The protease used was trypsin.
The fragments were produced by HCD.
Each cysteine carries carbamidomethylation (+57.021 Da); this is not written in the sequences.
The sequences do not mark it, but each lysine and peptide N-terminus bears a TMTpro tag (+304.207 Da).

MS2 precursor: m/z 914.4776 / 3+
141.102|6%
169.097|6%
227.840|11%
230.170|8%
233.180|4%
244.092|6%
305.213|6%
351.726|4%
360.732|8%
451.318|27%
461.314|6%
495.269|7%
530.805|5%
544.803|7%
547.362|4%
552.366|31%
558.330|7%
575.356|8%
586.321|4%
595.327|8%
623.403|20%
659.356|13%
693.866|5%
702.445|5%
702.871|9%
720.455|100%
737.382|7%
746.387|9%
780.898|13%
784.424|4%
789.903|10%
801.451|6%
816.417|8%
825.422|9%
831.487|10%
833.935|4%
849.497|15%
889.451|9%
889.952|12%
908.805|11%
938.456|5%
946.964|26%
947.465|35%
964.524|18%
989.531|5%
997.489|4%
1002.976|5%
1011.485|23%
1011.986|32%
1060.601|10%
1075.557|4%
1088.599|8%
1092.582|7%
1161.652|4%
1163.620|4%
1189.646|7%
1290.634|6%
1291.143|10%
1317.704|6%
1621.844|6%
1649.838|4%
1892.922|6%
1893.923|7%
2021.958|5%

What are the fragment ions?
720.46 -> y4, 947.47 -> b15^2+ 13C, 1011.99 -> b16^2+ 13C, 552.37 -> y2, 451.32 -> y1, 946.96 -> b15^2+, 1011.49 -> b16^2+, 623.40 -> y3, 964.52 -> y6, 849.50 -> y5, 780.90 -> b12-H2O^2+, 659.36 -> b9^2+, 889.95 -> b14^2+ 13C, 908.81 -> parent-NH3^3+, 789.90 -> b12^2+, 1060.60 -> a7, 831.49 -> y5-H2O, 889.45 -> b14^2+, 746.39 -> b11^2+, 702.87 -> b10^2+, 825.42 -> b13^2+, 595.33 -> b8^2+, 1088.60 -> b7, 816.42 -> b13-H2O^2+, 360.73 -> y4^2+, 575.36 -> b2, 1893.92 -> b15 13C, 558.33 -> b2-NH3, 495.27 -> b6^2+, 1092.58 -> y7, 737.38 -> b11-H2O^2+, 544.80 -> b7^2+, 1189.65 -> b8, 305.21 -> whole tag, 801.45 -> b4, 141.10 -> internal PA-CO, 169.10 -> internal PA, 461.31 -> b1, 1317.70 -> b9, 244.09 -> internal QD, 1621.84 -> a13, 1892.92 -> b15, 693.87 -> b10-H2O^2+, 989.53 -> b6, 702.45 -> y4-H2O, 2021.96 -> b16, 938.46 -> b15-NH3^2+, 1002.98 -> b16-NH3^2+, 1161.65 -> a8, 1649.84 -> b13, 1163.62 -> y8, 1075.56 -> y7-NH3, 351.73 -> y4-H2O^2+, 547.36 -> a2, 586.32 -> b8-H2O^2+, 784.42 -> b4-NH3

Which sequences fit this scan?
  RNPETSVTQSSSAQDEPATK [high, 99%]